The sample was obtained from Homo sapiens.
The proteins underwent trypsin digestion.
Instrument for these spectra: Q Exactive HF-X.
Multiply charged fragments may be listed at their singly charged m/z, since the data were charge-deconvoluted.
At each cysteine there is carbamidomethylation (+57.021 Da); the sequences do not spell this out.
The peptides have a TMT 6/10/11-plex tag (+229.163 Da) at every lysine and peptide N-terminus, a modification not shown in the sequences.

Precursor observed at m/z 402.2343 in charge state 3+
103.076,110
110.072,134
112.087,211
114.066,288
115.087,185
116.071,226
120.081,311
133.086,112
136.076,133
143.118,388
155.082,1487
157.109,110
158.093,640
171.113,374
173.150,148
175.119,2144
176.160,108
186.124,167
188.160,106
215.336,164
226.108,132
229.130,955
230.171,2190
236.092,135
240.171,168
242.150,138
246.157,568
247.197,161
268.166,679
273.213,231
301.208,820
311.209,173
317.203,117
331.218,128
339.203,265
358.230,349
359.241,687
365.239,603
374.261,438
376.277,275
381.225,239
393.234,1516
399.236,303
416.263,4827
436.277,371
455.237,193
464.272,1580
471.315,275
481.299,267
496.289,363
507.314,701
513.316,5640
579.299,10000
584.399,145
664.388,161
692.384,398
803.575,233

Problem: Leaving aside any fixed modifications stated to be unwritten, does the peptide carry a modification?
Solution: Nope.

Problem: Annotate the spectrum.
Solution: 112.087 -> immonium R-NH3 | 136.076 -> immonium Y | 143.118 -> internal GI-CO | 155.082 -> internal PG | 157.109 -> y_1-H2O+ | 158.093 -> y_1-NH3+ | 171.113 -> internal GI | 175.119 -> y_1+ | 229.130 -> y_2-NH3+ | 230.171 -> tag ion | 242.150 -> internal GIA | 246.157 -> y_2+ | 268.166 -> internal LPG | 339.203 -> internal PGIA | 359.241 -> y_3+ | 365.239 -> a_1+ | 393.234 -> b_1+ | 399.236 -> y_4-NH3+ | 416.263 -> y_4+ | 436.277 -> a_2+ | 464.272 -> b_2+ | 496.289 -> y_5-NH3+ | 513.316 -> y_5+ | 579.299 -> b_3+ | 664.388 -> a_4+ | 692.384 -> b_4+

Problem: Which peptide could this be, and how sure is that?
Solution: YADLPGIAR
P(correct): 99%